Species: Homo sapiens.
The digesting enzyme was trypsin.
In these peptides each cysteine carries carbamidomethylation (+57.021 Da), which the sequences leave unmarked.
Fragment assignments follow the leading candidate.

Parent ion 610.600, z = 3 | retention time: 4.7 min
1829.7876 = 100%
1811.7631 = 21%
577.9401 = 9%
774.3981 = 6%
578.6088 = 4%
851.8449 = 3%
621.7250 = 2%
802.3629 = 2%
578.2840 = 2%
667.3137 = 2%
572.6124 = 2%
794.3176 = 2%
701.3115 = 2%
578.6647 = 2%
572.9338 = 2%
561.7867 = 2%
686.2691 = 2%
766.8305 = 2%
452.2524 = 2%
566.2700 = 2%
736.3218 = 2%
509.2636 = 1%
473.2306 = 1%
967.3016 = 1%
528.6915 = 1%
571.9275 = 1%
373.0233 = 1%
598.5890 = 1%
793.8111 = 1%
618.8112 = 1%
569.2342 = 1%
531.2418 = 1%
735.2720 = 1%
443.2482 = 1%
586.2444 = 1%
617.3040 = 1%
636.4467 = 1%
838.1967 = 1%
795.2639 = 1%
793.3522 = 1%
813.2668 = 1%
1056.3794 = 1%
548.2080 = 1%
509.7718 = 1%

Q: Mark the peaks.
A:
509.2636	y9(2+)
528.6915	b9(2+)
548.2080	b10-18(2+)
577.9401	precursor-98(3+)
586.2444	b6-98
617.3040	y11(2+)
621.7250	b11(2+)
766.8305	y14-98(2+)
774.3981	y7
793.3522	b15-98(2+)
793.8111	b14(2+)
794.3176	b14(2+) iso1
795.2639	b7-18
802.3629	y15-98(2+)
813.2668	b7
1056.3794	b9

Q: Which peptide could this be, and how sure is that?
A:
1) KADS[Phospho]DSEDKGEESKPK | fairly confident, 95%